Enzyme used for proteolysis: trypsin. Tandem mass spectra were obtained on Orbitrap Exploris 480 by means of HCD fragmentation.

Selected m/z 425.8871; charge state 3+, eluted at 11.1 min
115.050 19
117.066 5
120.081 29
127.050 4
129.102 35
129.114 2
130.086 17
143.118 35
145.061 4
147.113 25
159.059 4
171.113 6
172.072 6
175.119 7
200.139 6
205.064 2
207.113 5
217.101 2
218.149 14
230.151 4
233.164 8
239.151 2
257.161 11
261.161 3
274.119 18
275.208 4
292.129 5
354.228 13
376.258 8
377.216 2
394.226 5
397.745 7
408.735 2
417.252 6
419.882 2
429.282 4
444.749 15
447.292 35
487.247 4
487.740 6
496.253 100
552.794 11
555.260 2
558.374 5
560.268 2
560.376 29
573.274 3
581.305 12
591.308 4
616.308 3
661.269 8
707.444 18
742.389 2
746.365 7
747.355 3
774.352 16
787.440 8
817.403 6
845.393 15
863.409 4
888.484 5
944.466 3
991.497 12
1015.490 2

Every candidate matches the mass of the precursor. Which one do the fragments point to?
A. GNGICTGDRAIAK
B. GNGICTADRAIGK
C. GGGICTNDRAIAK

C (GGGICTNDRAIAK). Per candidate, the matched b and y ions number 5 for A, 3 for B and 13 for C.

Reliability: confident
Labelled peaks:
496.253 y9²⁺
129.102 y1-H2O
147.113 y1
115.050 b2
130.086 y1-NH3
444.749 y8²⁺
218.149 y2
991.497 y9
581.305 y11²⁺
552.794 y10²⁺
787.440 y7
200.139 y2-H2O
487.740 y9-NH3²⁺
172.072 b3
888.484 y8
558.374 y5
394.226 y7²⁺
487.247 y9-H2O²⁺
129.114 Imm-R
419.882 precursor-H2O³⁺